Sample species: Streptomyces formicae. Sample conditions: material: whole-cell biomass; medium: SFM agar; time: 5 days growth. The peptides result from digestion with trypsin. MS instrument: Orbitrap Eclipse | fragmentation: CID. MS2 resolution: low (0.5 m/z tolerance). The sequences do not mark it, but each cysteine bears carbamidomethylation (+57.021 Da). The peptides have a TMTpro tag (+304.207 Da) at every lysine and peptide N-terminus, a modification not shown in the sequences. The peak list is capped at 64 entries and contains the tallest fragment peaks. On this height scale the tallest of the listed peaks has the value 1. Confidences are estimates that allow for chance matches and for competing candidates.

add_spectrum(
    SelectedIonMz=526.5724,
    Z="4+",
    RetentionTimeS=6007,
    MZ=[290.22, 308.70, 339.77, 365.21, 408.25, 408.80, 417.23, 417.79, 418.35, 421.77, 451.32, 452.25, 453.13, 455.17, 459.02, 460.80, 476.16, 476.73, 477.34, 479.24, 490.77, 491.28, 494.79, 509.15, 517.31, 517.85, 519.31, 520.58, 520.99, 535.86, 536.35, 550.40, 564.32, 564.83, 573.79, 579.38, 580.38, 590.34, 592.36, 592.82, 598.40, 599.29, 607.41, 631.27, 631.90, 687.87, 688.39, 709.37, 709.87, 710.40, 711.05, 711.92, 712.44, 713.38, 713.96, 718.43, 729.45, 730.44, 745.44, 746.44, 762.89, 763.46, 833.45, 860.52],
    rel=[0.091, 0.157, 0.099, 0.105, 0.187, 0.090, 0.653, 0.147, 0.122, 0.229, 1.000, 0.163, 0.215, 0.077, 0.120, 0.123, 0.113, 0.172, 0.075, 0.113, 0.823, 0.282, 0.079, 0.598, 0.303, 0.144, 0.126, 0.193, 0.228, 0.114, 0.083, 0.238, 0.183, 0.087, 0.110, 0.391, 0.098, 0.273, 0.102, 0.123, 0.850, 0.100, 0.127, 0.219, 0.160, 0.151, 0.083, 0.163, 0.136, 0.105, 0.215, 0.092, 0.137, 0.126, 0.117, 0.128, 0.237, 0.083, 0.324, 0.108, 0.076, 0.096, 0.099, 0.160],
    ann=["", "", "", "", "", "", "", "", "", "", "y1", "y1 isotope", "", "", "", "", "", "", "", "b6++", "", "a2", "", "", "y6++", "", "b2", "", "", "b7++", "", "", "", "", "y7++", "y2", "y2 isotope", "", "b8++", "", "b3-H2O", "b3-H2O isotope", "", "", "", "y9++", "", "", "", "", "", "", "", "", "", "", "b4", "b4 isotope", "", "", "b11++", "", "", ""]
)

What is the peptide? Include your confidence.
- DVPIIDLINQVQK	0.99